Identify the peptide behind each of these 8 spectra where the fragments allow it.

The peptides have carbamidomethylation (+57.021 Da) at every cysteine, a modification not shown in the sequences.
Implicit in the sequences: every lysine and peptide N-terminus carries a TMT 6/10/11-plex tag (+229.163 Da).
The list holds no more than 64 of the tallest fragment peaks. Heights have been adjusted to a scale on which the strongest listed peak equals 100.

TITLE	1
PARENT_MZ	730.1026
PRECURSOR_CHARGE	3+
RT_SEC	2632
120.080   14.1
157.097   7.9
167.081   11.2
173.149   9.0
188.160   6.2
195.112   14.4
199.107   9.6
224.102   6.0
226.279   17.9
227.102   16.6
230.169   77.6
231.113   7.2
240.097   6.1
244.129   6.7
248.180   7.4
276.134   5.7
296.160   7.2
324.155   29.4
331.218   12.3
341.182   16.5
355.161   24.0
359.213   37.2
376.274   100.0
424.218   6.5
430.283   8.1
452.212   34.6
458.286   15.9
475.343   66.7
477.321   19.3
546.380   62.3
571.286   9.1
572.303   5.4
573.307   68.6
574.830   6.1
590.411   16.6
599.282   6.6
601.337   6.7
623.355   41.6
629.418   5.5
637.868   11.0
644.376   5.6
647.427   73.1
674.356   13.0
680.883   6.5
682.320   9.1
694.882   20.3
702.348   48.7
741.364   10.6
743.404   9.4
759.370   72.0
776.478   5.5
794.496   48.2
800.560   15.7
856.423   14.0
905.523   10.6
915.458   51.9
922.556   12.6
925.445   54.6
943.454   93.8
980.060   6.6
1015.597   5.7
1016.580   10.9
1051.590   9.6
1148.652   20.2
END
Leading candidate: unknown

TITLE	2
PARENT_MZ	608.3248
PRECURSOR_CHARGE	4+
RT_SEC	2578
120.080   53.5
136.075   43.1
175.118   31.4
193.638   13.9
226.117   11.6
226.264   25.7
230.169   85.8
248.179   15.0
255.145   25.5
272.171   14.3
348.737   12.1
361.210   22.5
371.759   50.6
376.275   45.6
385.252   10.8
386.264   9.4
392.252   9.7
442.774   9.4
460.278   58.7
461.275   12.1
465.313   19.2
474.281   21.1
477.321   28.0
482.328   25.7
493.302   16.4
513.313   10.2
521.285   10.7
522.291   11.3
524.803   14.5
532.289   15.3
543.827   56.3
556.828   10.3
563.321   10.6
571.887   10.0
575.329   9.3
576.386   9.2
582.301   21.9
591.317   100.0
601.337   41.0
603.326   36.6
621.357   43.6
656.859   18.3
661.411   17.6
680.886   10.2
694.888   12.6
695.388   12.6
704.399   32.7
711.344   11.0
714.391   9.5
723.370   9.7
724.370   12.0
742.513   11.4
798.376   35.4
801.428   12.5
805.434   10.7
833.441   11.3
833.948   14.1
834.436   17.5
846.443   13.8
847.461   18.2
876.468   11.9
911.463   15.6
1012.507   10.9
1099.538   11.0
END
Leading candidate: MVMIQDGPQN[+0.9840]TGADKPLR
Match probability: 90%
Modified residues: deamidation on N10; Formula: C98[13C]8H178N26[15N]2O32S2; Bond coverage: 10 of 17; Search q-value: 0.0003; Organism: Homo sapiens; Residues the ladder does not order: Q5-Q9, G12-D14, P16-L17
Fragment annotation:
y1: 175.118
tag ion: 230.169
y4+++: 248.179
b1: 361.210
y4++: 371.759
y3: 385.252
b2: 460.278
y7++: 493.302
y8++: 543.827
a3: 563.321
b3: 591.317
y9++: 601.337
y10-NH3++: 656.859
b4: 704.399
y4: 742.513

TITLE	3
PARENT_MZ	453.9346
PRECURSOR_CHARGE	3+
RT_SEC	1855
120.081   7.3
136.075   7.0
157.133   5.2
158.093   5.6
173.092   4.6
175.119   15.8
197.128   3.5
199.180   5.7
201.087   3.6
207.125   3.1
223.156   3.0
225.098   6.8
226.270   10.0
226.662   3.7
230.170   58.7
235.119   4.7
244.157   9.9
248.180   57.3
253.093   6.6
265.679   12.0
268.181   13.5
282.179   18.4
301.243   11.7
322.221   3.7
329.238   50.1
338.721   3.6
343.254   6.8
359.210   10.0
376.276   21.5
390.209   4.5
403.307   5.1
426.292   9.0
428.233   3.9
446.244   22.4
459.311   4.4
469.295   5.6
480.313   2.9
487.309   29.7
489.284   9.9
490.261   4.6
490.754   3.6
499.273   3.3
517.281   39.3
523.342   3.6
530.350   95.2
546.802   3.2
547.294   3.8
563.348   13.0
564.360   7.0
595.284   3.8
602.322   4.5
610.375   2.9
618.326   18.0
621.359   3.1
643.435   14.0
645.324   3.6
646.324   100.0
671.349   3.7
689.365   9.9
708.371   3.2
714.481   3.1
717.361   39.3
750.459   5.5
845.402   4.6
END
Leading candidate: ESAEALAT[-18.0106]K
Match probability: 90%
Modified residues: dehydration on T8; Formula: C54[13C]8H104N12[15N]2O19; Bond coverage: 8 of 8; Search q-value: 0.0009; Organism: Homo sapiens; Residues the ladder does not order: none
Fragment annotation:
int(AE-CO): 173.092
int(AE): 201.087
tag ion: 230.170
y3++: 265.679
y4++: 322.221
b1: 359.210
y1: 376.276
b2-H2O: 428.233
b2: 446.244
y2: 459.311
a3: 489.284
b3-H2O: 499.273
b3: 517.281
y3: 530.350
a4: 618.326
y4: 643.435
b4: 646.324
a5: 689.365
b5: 717.361

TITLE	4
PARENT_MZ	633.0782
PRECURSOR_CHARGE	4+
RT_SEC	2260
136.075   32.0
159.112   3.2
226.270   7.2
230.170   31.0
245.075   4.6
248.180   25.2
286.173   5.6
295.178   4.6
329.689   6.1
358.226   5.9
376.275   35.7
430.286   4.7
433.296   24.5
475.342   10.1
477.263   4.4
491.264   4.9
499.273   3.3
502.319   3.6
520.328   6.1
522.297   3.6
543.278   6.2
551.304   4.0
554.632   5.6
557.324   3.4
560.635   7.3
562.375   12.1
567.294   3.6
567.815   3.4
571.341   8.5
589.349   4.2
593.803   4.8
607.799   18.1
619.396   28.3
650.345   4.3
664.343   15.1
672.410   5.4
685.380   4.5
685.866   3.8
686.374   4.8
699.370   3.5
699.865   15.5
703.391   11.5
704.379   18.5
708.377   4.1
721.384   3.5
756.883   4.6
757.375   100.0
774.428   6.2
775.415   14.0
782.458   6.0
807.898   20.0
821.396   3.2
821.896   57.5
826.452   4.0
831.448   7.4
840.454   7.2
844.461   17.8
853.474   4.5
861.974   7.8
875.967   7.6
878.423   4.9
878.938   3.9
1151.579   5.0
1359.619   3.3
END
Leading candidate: QAQQERDELADEIANS[-18.0106]SGK
Match probability: 80%
Lower-ranked matches: QAQQERDELADEIANSS[-18.0106]GK 10%
These differ only in where the modification sits.
Organism: Homo sapiens
Fragment annotation, assuming the first:
tag ion: 230.170
int(DE): 245.075
y4-H2O++: 286.173
y4++: 295.178
b1: 358.226
y1: 376.275
y2: 433.296
y3-H2O: 502.319
y3: 520.328
b7++: 543.278
b3: 557.324
y4-H2O: 571.341
y4: 589.349
b8++: 607.799
b9++: 664.343
b4: 685.380
b10++: 699.865
y5: 703.391
b11++: 757.375
y6: 774.428
b12++: 821.896

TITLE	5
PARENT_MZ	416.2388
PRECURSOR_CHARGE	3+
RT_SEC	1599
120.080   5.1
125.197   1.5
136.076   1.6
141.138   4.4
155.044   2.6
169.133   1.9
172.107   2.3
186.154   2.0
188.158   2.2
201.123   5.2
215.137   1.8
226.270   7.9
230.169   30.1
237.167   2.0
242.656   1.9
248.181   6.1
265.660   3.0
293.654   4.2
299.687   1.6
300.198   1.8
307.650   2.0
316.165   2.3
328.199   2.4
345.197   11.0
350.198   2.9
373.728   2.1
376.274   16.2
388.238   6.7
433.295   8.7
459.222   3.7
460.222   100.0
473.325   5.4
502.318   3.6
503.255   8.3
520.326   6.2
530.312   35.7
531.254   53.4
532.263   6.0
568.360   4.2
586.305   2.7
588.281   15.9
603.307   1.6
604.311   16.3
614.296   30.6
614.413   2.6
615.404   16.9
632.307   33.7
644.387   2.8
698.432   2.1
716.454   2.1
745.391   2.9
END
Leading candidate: DDATLS[-18.0106]GK
Match probability: 80%
Fragment annotation:
int(TL): 215.137
tag ion: 230.169
y3-H2O++: 242.656
b1: 345.197
y1: 376.274
y2: 433.295
b2: 460.222
y3: 502.318
a4: 604.311
b4-H2O: 614.296
y4: 615.404
b4: 632.307
y5-H2O: 698.432
y5: 716.454
b5: 745.391

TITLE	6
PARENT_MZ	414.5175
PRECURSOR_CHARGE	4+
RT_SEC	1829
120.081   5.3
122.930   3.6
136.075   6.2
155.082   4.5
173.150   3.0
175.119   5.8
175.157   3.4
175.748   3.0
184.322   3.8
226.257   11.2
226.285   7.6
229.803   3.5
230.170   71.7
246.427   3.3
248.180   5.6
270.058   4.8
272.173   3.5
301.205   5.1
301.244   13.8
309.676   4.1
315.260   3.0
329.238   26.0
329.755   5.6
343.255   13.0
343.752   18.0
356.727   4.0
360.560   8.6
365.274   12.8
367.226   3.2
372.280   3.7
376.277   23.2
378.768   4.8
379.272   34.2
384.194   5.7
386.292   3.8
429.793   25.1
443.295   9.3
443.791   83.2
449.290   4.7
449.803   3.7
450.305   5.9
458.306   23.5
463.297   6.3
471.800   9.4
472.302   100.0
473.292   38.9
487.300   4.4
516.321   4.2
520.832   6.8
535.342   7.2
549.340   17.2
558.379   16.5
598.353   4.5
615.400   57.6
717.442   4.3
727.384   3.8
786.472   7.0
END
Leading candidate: VKAEGPGLS[-18.0106]K
Match probability: 90%
Modified residues: dehydration on S9; Formula: C67[13C]12H134N15[15N]3O19; Bond coverage: 8 of 9; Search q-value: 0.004; Organism: Homo sapiens; Residues the ladder does not order: L8-S9
Fragment annotation:
int(GP): 155.082
tag ion: 230.170
a1: 301.244
b1: 329.238
b2++: 343.752
y5++: 356.727
y1: 376.277
b3++: 379.272
b4++: 443.791
b5-H2O++: 463.297
b5++: 472.302
b6++: 520.832
b7++: 549.340
y3: 558.379
y4: 615.400

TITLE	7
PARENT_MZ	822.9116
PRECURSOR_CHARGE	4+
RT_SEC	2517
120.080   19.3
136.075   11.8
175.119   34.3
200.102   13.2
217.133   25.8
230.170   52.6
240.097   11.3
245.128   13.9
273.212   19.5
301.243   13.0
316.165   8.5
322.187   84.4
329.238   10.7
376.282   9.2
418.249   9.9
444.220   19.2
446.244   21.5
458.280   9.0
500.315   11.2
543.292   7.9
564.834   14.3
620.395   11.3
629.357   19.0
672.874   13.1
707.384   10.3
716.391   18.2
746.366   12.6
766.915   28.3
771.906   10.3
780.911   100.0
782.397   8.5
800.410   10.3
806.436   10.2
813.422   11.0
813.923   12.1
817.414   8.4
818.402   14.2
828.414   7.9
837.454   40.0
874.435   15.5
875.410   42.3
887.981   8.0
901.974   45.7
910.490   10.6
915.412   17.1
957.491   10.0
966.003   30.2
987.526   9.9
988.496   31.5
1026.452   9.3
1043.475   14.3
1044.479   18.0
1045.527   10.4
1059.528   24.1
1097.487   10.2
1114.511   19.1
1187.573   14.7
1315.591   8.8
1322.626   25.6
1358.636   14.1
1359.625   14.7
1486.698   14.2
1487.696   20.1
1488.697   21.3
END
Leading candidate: SEPVKEESSELEQPFAQD[-18.0106]TSSVGPDR
Match probability: 80%
Fragment annotation:
F immonium: 120.080
y1: 175.119
int(AQ): 200.102
int(PF-CO): 217.133
tag ion: 230.170
int(PF): 245.128
int(PFA): 316.165
a2: 418.249
y4: 444.220
b2: 446.244
b5++: 500.315
b3: 543.292
b6++: 564.834
b7++: 629.357
b8++: 672.874
b9-H2O++: 707.384
b9++: 716.391
b10-H2O++: 771.906
b10++: 780.911
y8: 818.402
b11++: 837.454
b12++: 901.974
y9: 915.412
b13-NH3++: 957.491
b13++: 966.003
y10-NH3: 1026.452
y10: 1043.475
y10 13C: 1044.479
y11-NH3: 1097.487
y11: 1114.511
y13: 1358.636
y14: 1486.698
y14 13C: 1487.696
y14 13C2: 1488.697

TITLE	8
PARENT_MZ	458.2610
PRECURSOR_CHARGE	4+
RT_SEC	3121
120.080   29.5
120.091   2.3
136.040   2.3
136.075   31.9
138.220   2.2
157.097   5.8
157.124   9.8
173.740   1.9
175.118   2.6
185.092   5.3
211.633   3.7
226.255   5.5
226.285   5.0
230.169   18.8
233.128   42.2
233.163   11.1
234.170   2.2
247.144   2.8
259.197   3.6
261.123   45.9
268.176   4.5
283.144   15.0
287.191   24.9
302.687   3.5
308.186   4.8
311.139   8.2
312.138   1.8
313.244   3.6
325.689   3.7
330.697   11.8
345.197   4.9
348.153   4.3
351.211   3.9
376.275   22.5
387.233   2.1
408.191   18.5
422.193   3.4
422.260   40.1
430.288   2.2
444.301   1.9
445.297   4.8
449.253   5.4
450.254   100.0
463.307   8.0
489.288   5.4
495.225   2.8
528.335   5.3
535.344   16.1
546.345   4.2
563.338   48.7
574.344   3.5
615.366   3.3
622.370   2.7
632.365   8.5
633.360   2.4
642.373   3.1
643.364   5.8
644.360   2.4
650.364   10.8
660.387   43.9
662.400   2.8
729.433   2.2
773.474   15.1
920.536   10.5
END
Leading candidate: GYISPYFINT[-18.0106]SK
Match probability: 80%
Lower-ranked matches: GYISPYFINTS[-18.0106]K 10%
These differ only in where the modification sits.
Organism: Homo sapiens
Fragment annotation, assuming the first:
F immonium: 120.080
Y immonium: 136.075
int(SP-CO): 157.097
int(SP): 185.092
tag ion: 230.169
int(PY-CO): 233.128
a1: 259.197
int(PY): 261.123
int(YF-CO): 283.144
b1: 287.191
int(YF): 311.139
y4++: 330.697
int(SPY): 348.153
y1: 376.275
int(PYF): 408.191
a2: 422.260
y2-H2O: 445.297
b2: 450.254
y2: 463.307
int(SPYF): 495.225
y3-H2O: 528.335
a3: 535.344
y3: 546.345
b3: 563.338
b4-H2O: 632.365
y4-H2O: 642.373
y4-NH3: 643.364
b4: 650.364
y4: 660.387
y5: 773.474
y6: 920.536

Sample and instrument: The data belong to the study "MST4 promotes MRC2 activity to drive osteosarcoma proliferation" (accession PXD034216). Source organism: Homo sapiens. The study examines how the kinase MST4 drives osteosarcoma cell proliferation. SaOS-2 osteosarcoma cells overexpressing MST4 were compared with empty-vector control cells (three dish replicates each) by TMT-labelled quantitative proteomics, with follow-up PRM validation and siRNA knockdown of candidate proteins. Sample details: strain: SaOS-2; material: osteosarcoma cells; tmt mix: MST4 overexpression and empty vector control, three replicates each. Digestion protease: trypsin. Instrument: Orbitrap Fusion, HCD.